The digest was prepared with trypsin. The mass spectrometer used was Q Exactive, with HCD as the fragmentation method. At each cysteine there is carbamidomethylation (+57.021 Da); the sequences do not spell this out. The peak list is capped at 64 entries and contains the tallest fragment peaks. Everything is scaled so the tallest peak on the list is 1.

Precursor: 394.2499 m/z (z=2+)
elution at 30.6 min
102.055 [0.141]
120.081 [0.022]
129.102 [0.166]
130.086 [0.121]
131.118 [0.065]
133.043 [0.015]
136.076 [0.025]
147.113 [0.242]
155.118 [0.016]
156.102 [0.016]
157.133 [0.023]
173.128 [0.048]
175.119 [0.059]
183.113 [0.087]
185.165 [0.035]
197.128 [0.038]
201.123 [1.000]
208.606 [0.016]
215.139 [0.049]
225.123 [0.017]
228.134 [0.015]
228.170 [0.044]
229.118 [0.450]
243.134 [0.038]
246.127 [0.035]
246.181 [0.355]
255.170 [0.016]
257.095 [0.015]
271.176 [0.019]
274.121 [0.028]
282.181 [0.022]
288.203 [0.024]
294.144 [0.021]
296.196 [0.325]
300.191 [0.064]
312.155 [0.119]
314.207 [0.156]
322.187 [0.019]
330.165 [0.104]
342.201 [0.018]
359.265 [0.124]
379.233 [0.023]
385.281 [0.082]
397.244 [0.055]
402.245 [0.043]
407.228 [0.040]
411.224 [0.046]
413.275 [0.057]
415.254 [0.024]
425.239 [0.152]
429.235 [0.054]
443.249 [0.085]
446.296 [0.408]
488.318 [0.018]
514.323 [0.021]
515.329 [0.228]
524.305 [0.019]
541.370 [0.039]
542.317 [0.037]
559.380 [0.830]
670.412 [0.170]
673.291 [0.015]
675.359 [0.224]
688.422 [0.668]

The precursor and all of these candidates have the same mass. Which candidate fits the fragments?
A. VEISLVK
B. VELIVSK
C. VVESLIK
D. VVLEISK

Selected: A, VEISLVK.

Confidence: firm
Labelled peaks:
102.055: imm. E
129.102: y1-H2O+
130.086: y1-NH3+
147.113: y1+
201.123: a2+
215.139: y4-NH3++
225.123: internal-EI-H2O
228.170: y2-H2O+
229.118: b2+
243.134: internal-EI
246.181: y2+
282.181: internal-SLV-H2O
300.191: internal-SLV
312.155: internal-EIS-H2O
314.207: a3+
330.165: internal-EIS
342.201: b3+
359.265: y3+
411.224: b4-H2O+
413.275: internal-ISLV
429.235: b4+
443.249: internal-EISL
446.296: y4+
514.323: a5+
524.305: b5-H2O+
541.370: y5-H2O+
542.317: b5+
559.380: y5+
670.412: y6-H2O+
688.422: y6+